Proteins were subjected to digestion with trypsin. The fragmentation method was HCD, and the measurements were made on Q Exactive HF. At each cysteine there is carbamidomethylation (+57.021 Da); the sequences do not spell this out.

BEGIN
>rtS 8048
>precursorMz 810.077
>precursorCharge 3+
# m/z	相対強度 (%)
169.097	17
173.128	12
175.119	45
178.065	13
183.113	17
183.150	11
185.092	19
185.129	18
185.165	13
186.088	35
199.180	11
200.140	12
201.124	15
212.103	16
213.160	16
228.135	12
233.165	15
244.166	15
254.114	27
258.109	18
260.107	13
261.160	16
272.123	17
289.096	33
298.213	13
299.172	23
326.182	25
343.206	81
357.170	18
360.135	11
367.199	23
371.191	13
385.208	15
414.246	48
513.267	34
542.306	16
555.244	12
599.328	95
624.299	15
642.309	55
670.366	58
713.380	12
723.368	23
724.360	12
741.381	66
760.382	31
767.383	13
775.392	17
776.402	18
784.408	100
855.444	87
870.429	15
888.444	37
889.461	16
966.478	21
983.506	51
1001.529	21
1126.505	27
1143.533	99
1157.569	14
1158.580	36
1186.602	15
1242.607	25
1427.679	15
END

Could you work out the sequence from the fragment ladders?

Neutral mass 2427.209 Da (precursor m/z 810.077, 3+).

With water plus a proton (19.018) as the starting point, the y ladder from the C-terminus reads:
y1 175.119: +156.101 = R
y3 343.206: +168.087 = a gap consistent with A + P
y4 414.246: +71.040 = A
y5 542.306: +128.060 = Q
y6 599.328: +57.022 = G
y7 670.366: +71.038 = A
y8 784.408: +114.042 = N
y9 855.444: +71.036 = A
y10 983.506: +128.062 = Q
y11 1143.533: +160.027 = C(+57.02)
y12 1242.607: +99.074 = V
y14 1427.679: +185.072 = a gap consistent with A + N, or G + Q
The gap from the last y ion to the whole peptide (MH+) is 1000.54, which corresponds to a gap that this step does not resolve

b series, read from the N-terminus, starting from a proton (1.007):
b2 185.092: +184.085 = a gap consistent with P + S
b3 272.123: +87.031 = S
b4 385.208: +113.085 = L/I
b5 513.267: +128.059 = Q
b6 642.309: +129.042 = E
b7 741.381: +99.072 = V
b8 888.444: +147.063 = F
b9 1001.529: +113.085 = L/I
b11 1186.602: +185.073 = a gap consistent with A + N, or G + Q

These singly charged ions give only part of the sequence: [184.085]SLQEVFL[185.073]VCQANAGQA[168.087]R. L = Leu or Ile.

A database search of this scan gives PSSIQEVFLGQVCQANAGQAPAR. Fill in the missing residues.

PS accounts for the 184.085 gap (calc. 184.085).
GQ accounts for the 185.073 gap (calc. 185.080).
PA accounts for the 168.087 gap (calc. 168.090).
The peptide's calculated mass is 2427.196 Da.

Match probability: 99%
Ion assignments: int(AP) at 169.097 | int(SI-CO) at 173.128 | y1 at 175.119 | int(SI-H2O) at 183.113 | b2 at 185.092 | int(GQ) at 186.088 | int(QV-CO) at 200.140 | int(SI) at 201.124 | int(QV) at 228.135 | int(FL-CO) at 233.165 | b3-H2O at 254.114 | int(QE) at 258.109 | int(VC) at 260.107 | int(FL) at 261.160 | b3 at 272.123 | int(CQ) at 289.096 | int(LGQ) at 299.172 | y3-NH3 at 326.182 | y3 at 343.206 | int(CQA) at 360.135 | b4-H2O at 367.199 | int(IQE) at 371.191 | b4 at 385.208 | y4 at 414.246 | b5 at 513.267 | y5 at 542.306 | y6 at 599.328 | b6-H2O at 624.299 | b6 at 642.309 | y7 at 670.366 | a7 at 713.380 | b7-H2O at 723.368 | b7-NH3 at 724.360 | b7 at 741.381 | y8-NH3 at 767.383 | y8 at 784.408 | y9 at 855.444 | b8-H2O at 870.429 | b8 at 888.444 | y10-NH3 at 966.478 | y10 at 983.506 | b9 at 1001.529 | y11-NH3 at 1126.505 | y11 at 1143.533 | y22-NH3²⁺ at 1157.569 | b11 at 1186.602 | y12 at 1242.607 | y14 at 1427.679